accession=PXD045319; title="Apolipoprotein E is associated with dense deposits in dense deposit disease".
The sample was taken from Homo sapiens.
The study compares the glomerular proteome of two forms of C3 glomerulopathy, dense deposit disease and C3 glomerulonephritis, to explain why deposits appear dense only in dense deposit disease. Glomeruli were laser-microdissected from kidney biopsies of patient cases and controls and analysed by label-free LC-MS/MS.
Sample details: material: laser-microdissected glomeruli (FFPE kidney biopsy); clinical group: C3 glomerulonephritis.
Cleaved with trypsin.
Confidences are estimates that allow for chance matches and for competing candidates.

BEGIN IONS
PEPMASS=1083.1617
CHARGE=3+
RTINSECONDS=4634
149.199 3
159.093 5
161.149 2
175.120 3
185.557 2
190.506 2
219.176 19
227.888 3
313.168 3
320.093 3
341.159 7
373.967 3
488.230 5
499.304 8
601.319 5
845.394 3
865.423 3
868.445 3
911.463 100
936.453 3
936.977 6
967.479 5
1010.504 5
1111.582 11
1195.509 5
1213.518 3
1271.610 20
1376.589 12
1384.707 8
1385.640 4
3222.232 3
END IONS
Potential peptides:
1) DM(ox)GLTSSFESAAYPGWFLC(cam)TVPEADQPVR, 0.90
Modifications: oxidation on M2 and carbamidomethylation on C19
Chemical formula: C144H211N35O47S2
Calculated monoisotopic mass: 3246.4638 Da
Precursor mass error: -0.2 ppm
Intensity explained: 72%
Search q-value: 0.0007
Protein match: Interleukin-36 receptor antagonist protein (IL36RN, Q9UBH0)
Residues: 104-132
Protein's organism: Homo sapiens
Observed mass: 3246.463 Da
Residues the ladder does not order: D1-G3, L4-A12, P14-F17, T20-V21, P22-D25, Q26-V28
Fragment matches:
159.093 → imm. W
175.120 → y1
320.093 → b3
488.230 → internal PGWF
499.304 → y4
601.319 → internal PGWFL
911.463 → y8
936.453 → y16²⁺
1111.582 → y10
1195.509 → b12-H2O
1213.518 → b12
1271.610 → y11
1376.589 → b13
1384.707 → y12